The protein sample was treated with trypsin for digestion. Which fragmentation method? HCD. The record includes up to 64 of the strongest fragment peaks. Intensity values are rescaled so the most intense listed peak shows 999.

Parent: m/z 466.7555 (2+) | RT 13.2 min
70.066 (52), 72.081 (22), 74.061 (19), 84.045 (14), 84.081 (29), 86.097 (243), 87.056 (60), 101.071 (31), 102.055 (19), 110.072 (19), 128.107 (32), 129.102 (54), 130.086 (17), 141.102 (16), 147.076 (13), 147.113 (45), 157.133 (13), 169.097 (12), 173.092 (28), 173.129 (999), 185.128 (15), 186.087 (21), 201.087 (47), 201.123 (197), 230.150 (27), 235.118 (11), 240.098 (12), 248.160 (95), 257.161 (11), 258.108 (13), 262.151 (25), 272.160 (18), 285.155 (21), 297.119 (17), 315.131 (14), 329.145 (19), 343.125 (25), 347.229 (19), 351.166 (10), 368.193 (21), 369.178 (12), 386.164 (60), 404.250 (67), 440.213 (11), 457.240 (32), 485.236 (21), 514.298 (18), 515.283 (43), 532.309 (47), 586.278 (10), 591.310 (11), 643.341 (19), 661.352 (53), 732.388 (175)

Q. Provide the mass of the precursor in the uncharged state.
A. Using (m/z − 1.00728) × 2, the mass is 931.496 Da.

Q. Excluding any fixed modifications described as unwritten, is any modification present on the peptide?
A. Modifications to report: none.

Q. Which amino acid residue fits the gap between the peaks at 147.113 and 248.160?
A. The residue matching the gap of 101.047 is threonine (T), residue mass 101.048.

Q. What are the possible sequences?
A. SLAEQGVTK
Reliability: almost certain

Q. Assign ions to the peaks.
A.
- 173.13: a2
- 86.10: L/I immonium
- 201.12: b2
- 732.39: y7
- 248.16: y2
- 404.25: y4
- 386.16: internal AEQG
- 129.10: y1-H2O
- 661.35: y6
- 201.09: internal AE
- 532.31: y5
- 147.11: y1
- 515.28: y5-NH3
- 101.07: Q immonium
- 84.08: K-NH3 immonium
- 173.09: internal AE-CO
- 230.15: y2-H2O
- 72.08: V immonium
- 285.16: internal QGV
- 186.09: internal QG
- 102.06: E immonium
- 329.15: internal AEQ
- 643.34: y6-H2O
- 74.06: T immonium
- 347.23: y3
- 514.30: y5-H2O
- 272.16: b3
- 130.09: y1-NH3
- 297.12: internal EQG-H2O
- 185.13: internal LA
- 315.13: internal EQG
- 84.05: E-H2O immonium
- 157.13: internal LA-CO
- 258.11: internal EQ
- 240.10: internal EQ-H2O
- 586.28: b6

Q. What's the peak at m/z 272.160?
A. The ion b3 accounts for m/z 272.160: the first 3 residues (SLA), charge 1+.

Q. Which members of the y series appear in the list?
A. y1, y2, y3, y4, y5, y6 and y7.

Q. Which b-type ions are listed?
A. b2, b3 and b6.